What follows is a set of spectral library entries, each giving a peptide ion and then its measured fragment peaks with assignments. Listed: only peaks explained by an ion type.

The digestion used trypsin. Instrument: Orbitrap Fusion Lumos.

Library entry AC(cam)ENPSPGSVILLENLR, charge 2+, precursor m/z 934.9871
- 155.082|19 = internal PG
- 175.119|9 = y1
- 204.081|9 = a2
- 212.103|16 = internal NP
- 232.075|31 = b2
- 290.082|8 = internal C(cam)E
- 361.121|11 = b3
- 402.247|11 = y3
- 404.126|7 = internal C(cam)EN
- 531.296|9 = y4
- 644.371|19 = y5
- 757.461|20 = y6
- 870.544|23 = y7
- 890.461|10 = y16-H2O++
- 969.616|9 = y8
- 1056.645|10 = y9
- 1113.657|12 = y10
- 1210.716|100 = y11
- 1297.752|20 = y12
- 1394.799|67 = y13
Est. probability: 99%